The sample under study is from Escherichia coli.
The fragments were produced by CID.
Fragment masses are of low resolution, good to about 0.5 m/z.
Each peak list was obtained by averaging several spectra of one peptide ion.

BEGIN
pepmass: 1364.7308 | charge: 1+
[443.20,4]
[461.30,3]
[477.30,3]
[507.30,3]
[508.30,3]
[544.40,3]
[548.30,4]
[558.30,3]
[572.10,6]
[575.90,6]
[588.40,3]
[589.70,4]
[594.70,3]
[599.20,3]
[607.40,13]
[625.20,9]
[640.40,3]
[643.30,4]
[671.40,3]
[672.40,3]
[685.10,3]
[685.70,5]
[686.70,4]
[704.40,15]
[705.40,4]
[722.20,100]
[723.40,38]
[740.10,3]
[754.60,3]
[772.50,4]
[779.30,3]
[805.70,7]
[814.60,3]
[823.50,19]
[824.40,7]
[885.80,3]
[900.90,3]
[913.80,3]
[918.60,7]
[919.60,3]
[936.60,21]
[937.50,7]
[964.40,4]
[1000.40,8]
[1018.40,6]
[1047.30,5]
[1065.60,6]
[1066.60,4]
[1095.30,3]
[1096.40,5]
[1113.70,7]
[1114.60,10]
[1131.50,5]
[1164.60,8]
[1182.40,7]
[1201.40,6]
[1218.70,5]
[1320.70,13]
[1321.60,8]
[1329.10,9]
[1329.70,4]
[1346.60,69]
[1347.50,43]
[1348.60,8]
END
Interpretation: VTVELTPYDLSK
Confidence in the match: secure, 99%
Competing matches: -
Mods: none
Calculated mass: 1363.7235 Da
Species: Escherichia coli
Stretches of unproven order: V1-E4, T6-K12
Peak labels:
ion	m/z
y7	823.50
y8	936.60
y5-H2O	607.40
y6-H2O	704.40
b9-H2O	1000.40
b6-H2O or y5	625.20
y6 or b7-H2O	722.20
precursor-H2O	1346.60
y6-H2O 13C	705.40
y7 13C	824.40
y8 13C	937.50